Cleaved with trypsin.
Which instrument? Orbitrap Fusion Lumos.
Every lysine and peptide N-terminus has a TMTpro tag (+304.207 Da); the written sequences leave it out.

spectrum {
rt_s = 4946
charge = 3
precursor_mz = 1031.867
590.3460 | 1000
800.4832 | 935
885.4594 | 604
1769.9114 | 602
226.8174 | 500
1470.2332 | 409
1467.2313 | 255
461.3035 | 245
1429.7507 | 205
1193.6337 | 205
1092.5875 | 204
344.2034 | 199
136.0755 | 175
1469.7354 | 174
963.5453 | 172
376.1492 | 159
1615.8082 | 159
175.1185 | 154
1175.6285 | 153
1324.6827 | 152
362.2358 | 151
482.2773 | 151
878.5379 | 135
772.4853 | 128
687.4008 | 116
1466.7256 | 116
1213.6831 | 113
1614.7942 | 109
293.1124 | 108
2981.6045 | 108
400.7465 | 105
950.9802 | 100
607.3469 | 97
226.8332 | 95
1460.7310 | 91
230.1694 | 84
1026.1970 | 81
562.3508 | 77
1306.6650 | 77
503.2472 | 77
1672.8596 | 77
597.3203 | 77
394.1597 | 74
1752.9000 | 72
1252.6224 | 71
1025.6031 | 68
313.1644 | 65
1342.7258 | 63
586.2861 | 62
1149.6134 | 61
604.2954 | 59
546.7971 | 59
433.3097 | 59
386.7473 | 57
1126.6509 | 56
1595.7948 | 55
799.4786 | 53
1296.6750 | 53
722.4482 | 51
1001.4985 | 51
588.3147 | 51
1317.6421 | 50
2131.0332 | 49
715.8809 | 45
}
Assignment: GVEPIYETMPGWSESTFGVKDR (prob. 0.99)
Mods: only the fixed ones | Monoisotopic mass: 3092.5774 Da | Intensity explained: 70% | Order not fixed by the main ion series: G11-W12, G18-V19, K20-D21
Annotated peaks:
136.0755 immonium Y
175.1185 y1
293.1124 internal YE
362.2358 b1
376.1492 internal YET-H2O
394.1597 internal YET
433.3097 a2
461.3035 b2
503.2472 internal EPIY
562.3508 a3
590.3460 b3
604.2954 internal PIYET
607.3469 y8++
687.4008 b4
722.4482 y3
772.4853 a5
800.4832 b5
878.5379 y5
885.4594 y13++
950.9802 y14++
963.5453 b6
1001.4985 y15++
1025.6031 y6
1026.1970 precursor-NH3+++
1092.5875 b7
1126.6509 y7
1175.6285 b8-H2O
1193.6337 b8
1213.6831 y8
1252.6224 y19++
1296.6750 a9
1306.6650 b9-H2O
1324.6827 b9
1342.7258 y9
1429.7507 y10
1460.7310 b11-H2O
1672.8596 y12
1752.9000 y13-NH3
1769.9114 y13
2131.0332 y16